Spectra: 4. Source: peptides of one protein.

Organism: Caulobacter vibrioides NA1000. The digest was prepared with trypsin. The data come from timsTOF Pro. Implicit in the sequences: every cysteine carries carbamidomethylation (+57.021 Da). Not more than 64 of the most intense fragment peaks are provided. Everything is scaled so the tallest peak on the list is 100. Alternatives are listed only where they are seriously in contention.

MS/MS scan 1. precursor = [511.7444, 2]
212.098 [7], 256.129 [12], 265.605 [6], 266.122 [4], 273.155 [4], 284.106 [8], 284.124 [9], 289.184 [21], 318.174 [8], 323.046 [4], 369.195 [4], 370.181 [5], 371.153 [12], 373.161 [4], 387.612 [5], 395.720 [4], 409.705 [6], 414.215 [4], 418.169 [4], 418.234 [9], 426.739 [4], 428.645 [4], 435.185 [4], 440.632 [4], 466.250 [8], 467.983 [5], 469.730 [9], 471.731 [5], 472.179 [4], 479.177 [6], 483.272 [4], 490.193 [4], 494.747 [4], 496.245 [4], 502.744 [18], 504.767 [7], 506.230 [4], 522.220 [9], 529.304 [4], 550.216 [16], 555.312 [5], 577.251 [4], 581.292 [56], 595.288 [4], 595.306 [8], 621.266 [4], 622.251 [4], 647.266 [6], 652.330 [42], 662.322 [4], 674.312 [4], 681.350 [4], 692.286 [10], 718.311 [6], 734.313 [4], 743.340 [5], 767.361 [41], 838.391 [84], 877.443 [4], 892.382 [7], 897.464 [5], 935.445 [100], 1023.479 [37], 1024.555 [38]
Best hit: SPADAYEAAK (prob. 0.99)
Peak identities: 289.184: y3 | 418.234: y4 | 581.292: y5 | 652.330: y6 | 767.361: y7 | 838.391: y8 | 935.445: y9 | 256.129: b3 | 371.153: b4 | 734.313: b7 | 502.744: precursor-H2O 2+ | 284.124: internal-PAD | 435.185: internal-AYEA | 479.177: internal-DAYE | 647.266: internal-PADAYE

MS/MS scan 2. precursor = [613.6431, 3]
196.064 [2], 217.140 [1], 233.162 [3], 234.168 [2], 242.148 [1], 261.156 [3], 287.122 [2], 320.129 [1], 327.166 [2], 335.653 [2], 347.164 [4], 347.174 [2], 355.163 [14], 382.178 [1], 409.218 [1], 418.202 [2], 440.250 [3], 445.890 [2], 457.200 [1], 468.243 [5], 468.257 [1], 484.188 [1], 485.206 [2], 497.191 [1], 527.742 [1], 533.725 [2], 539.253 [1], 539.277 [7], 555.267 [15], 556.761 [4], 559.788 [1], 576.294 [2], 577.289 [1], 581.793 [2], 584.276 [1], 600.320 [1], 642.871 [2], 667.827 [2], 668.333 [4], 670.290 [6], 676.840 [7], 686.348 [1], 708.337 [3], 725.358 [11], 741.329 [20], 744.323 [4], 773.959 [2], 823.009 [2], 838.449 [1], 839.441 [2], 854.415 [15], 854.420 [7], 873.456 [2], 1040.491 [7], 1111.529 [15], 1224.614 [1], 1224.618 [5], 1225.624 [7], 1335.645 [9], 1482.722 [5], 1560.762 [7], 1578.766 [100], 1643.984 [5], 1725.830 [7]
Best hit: LFPEQIAWIADHAGDR (prob. 0.99)
Peak identities: 347.164: y3 | 418.202: y4 | 555.267: y5 | 670.290: y6 | 335.653: y6 2+ | 741.329: y7 | 854.415: y8 | 1040.491: y9 | 1111.529: y10 | 1224.614: y11 | 676.840: y12 2+ | 1578.766: y14 | 1725.830: y15 | 261.156: b2 | 1335.645: y12-NH3 | 667.827: y12-H2O 2+ | 668.333: y12-NH3 2+ | 1560.762: y14-H2O | 233.162: a2 | 242.148: internal-QI | 355.163: internal-PEQ | 468.243: internal-PEQI | 725.358: internal-PEQIAW

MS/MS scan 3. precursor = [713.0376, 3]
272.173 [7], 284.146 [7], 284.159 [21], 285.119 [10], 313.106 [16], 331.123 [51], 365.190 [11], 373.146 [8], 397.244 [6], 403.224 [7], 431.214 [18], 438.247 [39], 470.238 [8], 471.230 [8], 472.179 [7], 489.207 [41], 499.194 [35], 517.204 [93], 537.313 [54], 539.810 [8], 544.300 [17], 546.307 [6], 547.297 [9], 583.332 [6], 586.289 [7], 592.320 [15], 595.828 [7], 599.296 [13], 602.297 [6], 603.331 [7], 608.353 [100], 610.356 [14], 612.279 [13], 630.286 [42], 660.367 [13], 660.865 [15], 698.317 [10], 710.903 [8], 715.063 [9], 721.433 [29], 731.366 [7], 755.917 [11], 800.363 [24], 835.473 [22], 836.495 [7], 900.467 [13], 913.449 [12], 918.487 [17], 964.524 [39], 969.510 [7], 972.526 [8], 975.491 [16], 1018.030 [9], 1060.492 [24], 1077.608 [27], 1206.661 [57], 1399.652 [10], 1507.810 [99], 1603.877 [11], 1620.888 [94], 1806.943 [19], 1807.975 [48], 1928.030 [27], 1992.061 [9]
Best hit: SGGEWISTIEIENIAVGHPK (prob. 0.99)
Peak identities: 438.247: y4 | 537.313: y5 | 608.353: y6 | 721.433: y7 | 835.473: y8 | 964.524: y9 | 1077.608: y10 | 1206.661: y11 | 660.367: y12 2+ | 710.903: y13 2+ | 1507.810: y14 | 1620.888: y15 | 1806.943: y16 | 331.123: b4 | 517.204: b5 | 630.286: b6 | 1060.492: b10 | 1603.877: y15-NH3 | 499.194: b5-H2O | 612.279: b6-H2O | 800.363: b8-H2O | 913.449: b9-H2O | 1399.652: b13-NH3 | 489.207: a5 | 365.190: internal-AVGH | 431.214: internal-STIE | 660.865: y12 2+ M+1

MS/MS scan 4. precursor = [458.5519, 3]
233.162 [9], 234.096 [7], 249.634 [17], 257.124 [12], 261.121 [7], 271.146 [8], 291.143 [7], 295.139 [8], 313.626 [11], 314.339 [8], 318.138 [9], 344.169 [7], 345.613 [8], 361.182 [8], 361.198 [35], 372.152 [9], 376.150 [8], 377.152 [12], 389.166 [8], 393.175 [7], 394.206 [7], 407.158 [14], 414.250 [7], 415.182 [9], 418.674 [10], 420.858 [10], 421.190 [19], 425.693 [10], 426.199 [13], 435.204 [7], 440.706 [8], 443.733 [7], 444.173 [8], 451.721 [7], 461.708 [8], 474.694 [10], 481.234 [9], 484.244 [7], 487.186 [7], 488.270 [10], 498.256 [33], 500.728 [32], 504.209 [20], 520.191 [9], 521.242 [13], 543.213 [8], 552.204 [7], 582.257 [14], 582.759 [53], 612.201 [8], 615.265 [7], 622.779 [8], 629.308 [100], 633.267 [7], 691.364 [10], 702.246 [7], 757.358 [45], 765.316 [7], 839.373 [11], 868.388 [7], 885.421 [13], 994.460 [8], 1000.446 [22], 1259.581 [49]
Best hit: LPYDQQMHWR (prob. 0.99)
Peak identities: 361.198: y2 | 498.256: y3 | 249.634: y3 2+ | 629.308: y4 | 757.358: y5 | 885.421: y6 | 1000.446: y7 | 500.728: y7 2+ | 582.257: y8 2+ | 420.858: y9 3+ | 344.169: y2-NH3 | 481.234: y3-NH3 | 868.388: y6-NH3 | 372.152: internal-DQQ | 376.150: internal-PYD | 407.158: internal-YDQ | 504.209: internal-PYDQ

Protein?
3-methylmercaptopropionyl-CoA ligase (CCNA_00970, A0A0H3C895).

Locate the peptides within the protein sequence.
LFPEQIAWIADHAGDR (98-113), LPYDQQMHWR (355-364), SGGEWISTIEIENIAVGHPK (448-467), SPADAYEAAK (919-928).

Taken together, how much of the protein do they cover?
The covered part amounts to 56 of 1006 residues (6%).